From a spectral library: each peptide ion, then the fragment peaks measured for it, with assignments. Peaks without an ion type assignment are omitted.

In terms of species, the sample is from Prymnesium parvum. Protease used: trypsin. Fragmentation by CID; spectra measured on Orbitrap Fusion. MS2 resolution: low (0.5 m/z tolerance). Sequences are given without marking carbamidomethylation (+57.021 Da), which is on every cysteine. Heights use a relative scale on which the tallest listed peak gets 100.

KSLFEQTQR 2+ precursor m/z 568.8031
175.14|8.3[y(1)] 404.28|16.3[y(3)] 476.29|26.0[b(4)] 532.28|32.2[y(4)] 533.23|7.4[y(4) iso1] 560.22|100.0[prec-H2O^2] 605.42|9.0[b(5)] 661.24|22.4[y(5)]
808.36|44.2[y(6)] 809.43|18.0[y(6) iso1] 921.49|33.4[y(7)] 962.50|8.4[b(8)] 990.46|13.7[y(8)-H2O] 1008.61|94.2[y(8)] 1009.57|55.6[y(8) iso1]
Probability: 99%

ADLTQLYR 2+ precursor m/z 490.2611
175.16|14.0[y(1)] 187.10|8.4[b(2)] 300.09|13.4[b(3)] 338.21|47.8[y(2)] 383.16|17.2[b(4)-H2O] 397.22|27.1[y(6)^2] 401.22|18.9[b(4)] 451.33|27.1[y(3)]
481.21|100.0[prec-H2O^2] 511.23|6.1[b(5)-H2O] 529.23|13.3[b(5)] 579.38|44.8[y(4)] 624.44|10.5[b(6)-H2O] 642.39|26.6[b(6)] 680.43|54.1[y(5)] 793.50|19.7[y(6)]
805.36|13.5[b(7)]
Probability: 99%

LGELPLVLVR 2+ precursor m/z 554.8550
171.21|4.1[b(2)] 274.15|8.7[y(2)] 300.20|32.4[b(3)] 385.27|22.1[a(4)] 387.34|13.4[y(3)] 405.41|3.5[y(7)^2] 413.27|66.7[b(4)] 414.23|9.8[b(4) iso1]
510.39|3.6[b(5)] 696.55|100.0[y(6)] 697.46|44.0[y(6) iso1] 722.47|10.2[b(7)] 809.46|7.1[y(7)] 835.49|14.3[b(8)] 934.58|4.4[b(9)] 938.62|4.7[y(8)]
995.72|4.0[y(9)]
Probability: 99%